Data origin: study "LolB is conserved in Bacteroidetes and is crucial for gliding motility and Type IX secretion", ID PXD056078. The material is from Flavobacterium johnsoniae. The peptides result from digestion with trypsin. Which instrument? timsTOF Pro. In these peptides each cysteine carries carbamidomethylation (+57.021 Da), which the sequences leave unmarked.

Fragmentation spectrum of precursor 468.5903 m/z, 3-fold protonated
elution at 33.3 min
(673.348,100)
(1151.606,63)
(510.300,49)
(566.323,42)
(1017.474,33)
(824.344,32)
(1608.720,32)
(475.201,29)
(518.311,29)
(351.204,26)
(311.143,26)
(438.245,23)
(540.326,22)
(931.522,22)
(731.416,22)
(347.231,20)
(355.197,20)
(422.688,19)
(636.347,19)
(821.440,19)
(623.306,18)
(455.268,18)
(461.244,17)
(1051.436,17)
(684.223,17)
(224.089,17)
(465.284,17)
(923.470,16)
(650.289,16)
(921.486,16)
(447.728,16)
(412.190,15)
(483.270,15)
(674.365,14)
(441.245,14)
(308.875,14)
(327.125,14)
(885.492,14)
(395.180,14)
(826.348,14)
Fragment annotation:
ion	m/z
y3 +VTK	347.231
y4 +Y	510.300
y5 +Y	673.348
y7 +TF	921.486
y7++	461.244
b7	731.416
b5-H2O	465.284
b6-H2O	566.323
int TFY	412.190
Peptide: KSPGLTFYYVTK
Match probability: 0.90
Alternatives: none in contention
Formula: C68H102N14O18 | Precursor error: -0.4 ppm | Matched intensity: 31% | Backbone bonds with an ion: 4 of 11 | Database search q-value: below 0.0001 | Observed mass: 1402.749 Da | Stretches of unproven order: K1-L5, T6-F7, V10-K12